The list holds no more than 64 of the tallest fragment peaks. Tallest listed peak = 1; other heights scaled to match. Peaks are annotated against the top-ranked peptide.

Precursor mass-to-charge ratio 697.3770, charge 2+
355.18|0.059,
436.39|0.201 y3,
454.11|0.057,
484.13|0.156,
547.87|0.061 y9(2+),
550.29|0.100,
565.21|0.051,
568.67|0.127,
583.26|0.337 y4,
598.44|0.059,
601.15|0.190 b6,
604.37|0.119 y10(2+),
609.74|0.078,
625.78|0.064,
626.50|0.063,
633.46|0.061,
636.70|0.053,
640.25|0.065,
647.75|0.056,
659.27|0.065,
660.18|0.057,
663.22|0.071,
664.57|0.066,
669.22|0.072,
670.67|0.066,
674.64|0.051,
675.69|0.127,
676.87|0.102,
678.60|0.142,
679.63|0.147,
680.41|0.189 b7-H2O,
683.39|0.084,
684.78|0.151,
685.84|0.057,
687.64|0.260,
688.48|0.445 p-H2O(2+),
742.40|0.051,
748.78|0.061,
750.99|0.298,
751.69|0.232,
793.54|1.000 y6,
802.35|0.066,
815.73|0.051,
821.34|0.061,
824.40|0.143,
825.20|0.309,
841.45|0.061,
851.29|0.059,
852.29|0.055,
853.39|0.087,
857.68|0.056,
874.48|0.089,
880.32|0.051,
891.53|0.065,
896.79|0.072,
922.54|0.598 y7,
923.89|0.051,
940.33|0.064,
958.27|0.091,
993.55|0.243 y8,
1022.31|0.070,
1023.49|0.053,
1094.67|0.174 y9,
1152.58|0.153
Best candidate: VSITAEPLFFNR
Est. probability: 0.99
Mods: none; Formula: C65H100N16O18; Monoisotopic mass: 1392.7402 Da; Precursor mass error: -0.5 ppm; Matched intensity: 42%; Backbone bonds with an ion: 7 of 11; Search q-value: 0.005; Order not shown by the fragments: V1-S2, P7-L8, F10-R12

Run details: Organisms in this study: Bathymodiolus thermophilus and Bathymodiolus azoricus. Experimental condition: material: gill tissue. Enzymatic digestion was performed using trypsin. MS2 resolution: low (0.5 m/z tolerance).